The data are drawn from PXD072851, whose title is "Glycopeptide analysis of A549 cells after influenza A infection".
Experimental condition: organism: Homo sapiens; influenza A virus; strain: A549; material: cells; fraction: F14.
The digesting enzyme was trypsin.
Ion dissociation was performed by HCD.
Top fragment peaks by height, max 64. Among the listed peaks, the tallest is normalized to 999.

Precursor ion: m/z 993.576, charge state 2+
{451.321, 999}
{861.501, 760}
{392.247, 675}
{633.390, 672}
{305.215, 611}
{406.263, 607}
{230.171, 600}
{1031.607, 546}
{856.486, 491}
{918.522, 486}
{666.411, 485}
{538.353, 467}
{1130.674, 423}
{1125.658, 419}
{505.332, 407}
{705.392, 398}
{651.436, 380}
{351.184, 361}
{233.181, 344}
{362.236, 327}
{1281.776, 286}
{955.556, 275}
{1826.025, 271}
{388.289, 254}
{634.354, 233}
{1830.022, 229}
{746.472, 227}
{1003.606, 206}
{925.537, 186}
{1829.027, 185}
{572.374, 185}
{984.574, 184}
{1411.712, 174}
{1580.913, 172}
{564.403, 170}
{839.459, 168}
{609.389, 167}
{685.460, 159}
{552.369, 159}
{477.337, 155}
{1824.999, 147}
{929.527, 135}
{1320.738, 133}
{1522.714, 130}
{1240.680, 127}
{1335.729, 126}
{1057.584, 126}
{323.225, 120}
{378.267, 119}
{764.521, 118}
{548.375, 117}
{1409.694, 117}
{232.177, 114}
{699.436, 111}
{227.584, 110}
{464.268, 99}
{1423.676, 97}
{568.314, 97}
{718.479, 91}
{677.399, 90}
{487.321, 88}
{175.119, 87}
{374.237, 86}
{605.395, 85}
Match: (+304.21)-TPMAPGSYLISIK(+304.21) (highly likely)
Formula: C79[13C]14H154N16[15N]4O24S | Monoisotopic mass: 1985.1517 Da | Organism: Homo sapiens | Measured neutral mass: 1985.137 Da | Specificity: one end was not made by the enzyme
Peak annotations: y1 at 451.321; cleaved tag at 305.215; b1 at 406.263; b4 at 705.392; y3 at 651.436; y9 at 1281.776; b3 at 634.354; prec-H2O++ at 984.574; y12 at 1580.913; y2 at 564.403; b10 at 1335.729; a1 at 378.267; y4 at 764.521; a4 at 677.399